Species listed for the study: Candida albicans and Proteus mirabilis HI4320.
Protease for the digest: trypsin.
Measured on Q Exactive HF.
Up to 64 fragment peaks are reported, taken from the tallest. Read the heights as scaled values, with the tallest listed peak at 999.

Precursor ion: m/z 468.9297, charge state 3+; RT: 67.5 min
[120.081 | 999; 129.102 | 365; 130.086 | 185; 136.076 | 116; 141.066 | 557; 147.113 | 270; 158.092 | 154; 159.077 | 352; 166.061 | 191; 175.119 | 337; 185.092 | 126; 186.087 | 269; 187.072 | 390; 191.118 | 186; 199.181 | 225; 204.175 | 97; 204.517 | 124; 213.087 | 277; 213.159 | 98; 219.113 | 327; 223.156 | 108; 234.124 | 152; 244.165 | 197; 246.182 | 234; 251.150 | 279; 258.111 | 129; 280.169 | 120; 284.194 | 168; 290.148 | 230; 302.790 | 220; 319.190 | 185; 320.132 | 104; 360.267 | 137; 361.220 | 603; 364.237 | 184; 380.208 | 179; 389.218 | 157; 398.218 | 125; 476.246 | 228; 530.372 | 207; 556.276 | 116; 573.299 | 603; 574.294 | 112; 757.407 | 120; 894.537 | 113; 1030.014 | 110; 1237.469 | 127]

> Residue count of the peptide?
Its length is 12 residues.

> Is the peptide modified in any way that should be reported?
Nope.

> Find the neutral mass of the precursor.
Take the m/z, subtract 1.00728, multiply what remains by 3, and you get 1403.767 Da.

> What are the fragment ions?
120.081 immonium F, 158.092 y1-NH3, 175.119 y1, 223.156 a2, 251.150 b2, 361.220 y3, 364.237 b3, 398.218 internal-HLF, 476.246 y4, 556.276 y5-NH3, 573.299 y5, 757.407 y7

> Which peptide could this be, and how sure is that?
IHLFHAIPDVSR
Probability: 0.99

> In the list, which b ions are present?
b2 and b3.

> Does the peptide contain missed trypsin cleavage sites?
No missed sites.

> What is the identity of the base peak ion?
The ion immonium F gives the peak at m/z 120.081; it corresponds to the immonium ion of phenylalanine.